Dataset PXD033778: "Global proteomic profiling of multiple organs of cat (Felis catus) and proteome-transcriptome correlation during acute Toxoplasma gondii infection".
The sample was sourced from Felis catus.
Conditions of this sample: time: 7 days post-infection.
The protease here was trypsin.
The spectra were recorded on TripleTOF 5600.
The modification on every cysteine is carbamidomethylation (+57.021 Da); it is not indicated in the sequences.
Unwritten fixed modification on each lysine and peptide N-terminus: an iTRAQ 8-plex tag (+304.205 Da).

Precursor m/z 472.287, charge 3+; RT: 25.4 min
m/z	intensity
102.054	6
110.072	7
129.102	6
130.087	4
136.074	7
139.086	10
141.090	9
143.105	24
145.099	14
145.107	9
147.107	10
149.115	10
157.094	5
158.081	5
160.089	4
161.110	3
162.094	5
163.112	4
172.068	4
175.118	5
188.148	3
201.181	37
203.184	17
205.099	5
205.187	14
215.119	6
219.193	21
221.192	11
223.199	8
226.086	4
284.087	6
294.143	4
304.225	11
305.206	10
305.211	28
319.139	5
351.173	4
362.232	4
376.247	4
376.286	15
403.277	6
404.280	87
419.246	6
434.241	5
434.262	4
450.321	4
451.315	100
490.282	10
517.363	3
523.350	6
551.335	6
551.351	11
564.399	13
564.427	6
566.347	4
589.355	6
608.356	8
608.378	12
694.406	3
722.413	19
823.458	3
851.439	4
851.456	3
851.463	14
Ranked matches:
1. VFGNEIK (very high)
Calculated monoisotopic mass: 1413.8441 Da
Intensity explained: 44%
Bond coverage: 6 of 6
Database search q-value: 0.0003
Protein: Nucleolin (NCL, A0ABI7ZIZ4)
Position in protein: 415-421
Protein's organism: Felis catus
Neutral mass: 1413.839 Da
Residues the ladder does not order: none
Peak assignments:
102.054	6	imm. E
110.072	7	?
129.102	6	?
130.087	4	?
136.074	7	?
139.086	10	?
141.090	9	?
143.105	24	?
145.099	14	?
145.107	9	?
147.107	10	?
149.115	10	?
157.094	5	?
158.081	5	?
160.089	4	?
161.110	3	?
162.094	5	?
163.112	4	?
172.068	4	?
175.118	5	?
188.148	3	?
201.181	37	?
203.184	17	?
205.099	5	?
205.187	14	?
215.119	6	?
219.193	21	?
221.192	11	?
223.199	8	?
226.086	4	?
284.087	6	?
294.143	4	?
304.225	11	?
305.206	10	?
305.211	28	whole tag
319.139	5	internal-FGN
351.173	4	?
362.232	4	?
376.247	4	?
376.286	15	a1+
403.277	6	?
404.280	87	b1+
419.246	6	?
434.241	5	?
434.262	4	?
450.321	4	?
451.315	100	y1+
490.282	10	?
517.363	3	?
523.350	6	a2+
551.335	6	?
551.351	11	b2+
564.399	13	y2+
564.427	6	?
566.347	4	?
589.355	6	?
608.356	8	?
608.378	12	b3+
694.406	3	?
722.413	19	b4+
823.458	3	a5+
851.439	4	?
851.456	3	b5+
851.463	14	?